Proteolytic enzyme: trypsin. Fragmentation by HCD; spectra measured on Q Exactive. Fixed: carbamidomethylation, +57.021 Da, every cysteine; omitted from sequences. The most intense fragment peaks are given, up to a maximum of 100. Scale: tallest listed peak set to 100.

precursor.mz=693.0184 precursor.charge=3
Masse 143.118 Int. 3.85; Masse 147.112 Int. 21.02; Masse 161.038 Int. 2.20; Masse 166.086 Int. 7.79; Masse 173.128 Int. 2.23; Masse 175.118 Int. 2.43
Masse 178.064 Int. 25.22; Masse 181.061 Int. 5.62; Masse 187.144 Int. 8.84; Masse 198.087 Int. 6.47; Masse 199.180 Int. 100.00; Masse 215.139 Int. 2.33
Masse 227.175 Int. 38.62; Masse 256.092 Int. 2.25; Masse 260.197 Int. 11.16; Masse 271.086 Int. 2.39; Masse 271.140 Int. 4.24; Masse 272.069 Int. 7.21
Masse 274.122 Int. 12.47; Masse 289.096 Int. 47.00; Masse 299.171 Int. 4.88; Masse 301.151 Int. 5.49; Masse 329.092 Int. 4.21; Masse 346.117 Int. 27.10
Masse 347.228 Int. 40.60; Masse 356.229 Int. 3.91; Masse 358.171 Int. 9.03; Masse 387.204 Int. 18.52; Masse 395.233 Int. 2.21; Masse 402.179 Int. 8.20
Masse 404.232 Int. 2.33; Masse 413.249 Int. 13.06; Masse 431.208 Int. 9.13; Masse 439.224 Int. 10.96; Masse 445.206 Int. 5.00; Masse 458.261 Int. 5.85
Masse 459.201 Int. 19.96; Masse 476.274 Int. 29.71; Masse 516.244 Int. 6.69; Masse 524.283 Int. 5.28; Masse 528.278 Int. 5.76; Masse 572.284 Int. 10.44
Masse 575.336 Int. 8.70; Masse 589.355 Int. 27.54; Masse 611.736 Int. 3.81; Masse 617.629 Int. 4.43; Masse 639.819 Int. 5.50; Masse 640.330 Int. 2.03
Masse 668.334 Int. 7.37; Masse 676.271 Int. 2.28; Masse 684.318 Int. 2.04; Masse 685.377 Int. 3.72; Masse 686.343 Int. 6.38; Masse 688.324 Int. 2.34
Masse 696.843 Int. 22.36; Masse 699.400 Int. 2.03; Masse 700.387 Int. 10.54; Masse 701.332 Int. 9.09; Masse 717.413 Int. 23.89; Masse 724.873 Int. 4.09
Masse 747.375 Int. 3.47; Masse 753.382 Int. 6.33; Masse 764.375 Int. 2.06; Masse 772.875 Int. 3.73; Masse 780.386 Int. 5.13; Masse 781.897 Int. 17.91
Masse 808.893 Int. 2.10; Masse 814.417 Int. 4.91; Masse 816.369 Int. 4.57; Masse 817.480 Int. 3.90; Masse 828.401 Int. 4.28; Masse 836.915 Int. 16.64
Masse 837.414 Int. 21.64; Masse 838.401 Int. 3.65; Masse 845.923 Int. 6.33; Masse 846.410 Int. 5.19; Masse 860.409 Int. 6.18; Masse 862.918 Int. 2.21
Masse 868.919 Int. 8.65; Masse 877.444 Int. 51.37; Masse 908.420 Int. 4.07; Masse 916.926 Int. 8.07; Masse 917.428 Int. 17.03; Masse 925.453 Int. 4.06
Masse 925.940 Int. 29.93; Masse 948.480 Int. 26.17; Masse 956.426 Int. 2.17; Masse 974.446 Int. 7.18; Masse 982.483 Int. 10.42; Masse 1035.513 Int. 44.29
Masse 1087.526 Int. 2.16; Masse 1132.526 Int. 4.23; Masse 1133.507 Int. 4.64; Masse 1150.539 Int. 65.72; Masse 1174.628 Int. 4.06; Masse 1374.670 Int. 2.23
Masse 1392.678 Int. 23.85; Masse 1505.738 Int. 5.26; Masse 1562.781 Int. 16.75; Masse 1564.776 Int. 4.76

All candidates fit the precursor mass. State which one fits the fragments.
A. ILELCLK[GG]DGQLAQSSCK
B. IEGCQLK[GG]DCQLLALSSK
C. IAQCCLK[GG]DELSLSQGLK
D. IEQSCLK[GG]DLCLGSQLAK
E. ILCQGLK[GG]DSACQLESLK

ILCQGLK[GG]DSACQLESLK, choice E.

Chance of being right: 0.99
Assignments: 147.112 (y1) | 199.180 (a2) | 227.175 (b2) | 260.197 (y2) | 274.122 (internal LC) | 289.096 (internal CQ) | 299.171 (internal QGL) | 346.117 (internal CQG) | 347.228 (y3) | 356.229 (internal LK[GG]) | 358.171 (internal K[GG]D) | 387.204 (b3) | 402.179 (internal LCQ) | 413.249 (internal GLK[GG]) | 439.224 (y7^2+) | 445.206 (internal K[GG]DS) | 458.261 (y4-H2O) | 459.201 (internal LCQG) | 476.274 (y4) | 516.244 (internal K[GG]DSA) | 528.278 (internal GLK[GG]D) | 572.284 (b5) | 589.355 (y5) | 617.629 (y15^3+) | 688.324 (y11-NH3^2+) | 696.843 (y11^2+) | 699.400 (y6-H2O) | 700.387 (y6-NH3) | 717.413 (y6) | 753.382 (y12^2+) | 781.897 (y13^2+) | 836.915 (y14-H2O^2+) | 837.414 (y14-NH3^2+) | 845.923 (y14^2+) | 860.409 (y7-NH3) | 877.444 (y7) | 916.926 (y15-H2O^2+) | 917.428 (y15-NH3^2+) | 925.940 (y15^2+) | 948.480 (y8) | 982.483 (y16^2+) | 1035.513 (y9) | 1132.526 (y10-H2O) | 1133.507 (y10-NH3) | 1150.539 (y10) | 1374.670 (y11-H2O) | 1392.678 (y11) | 1562.781 (y13)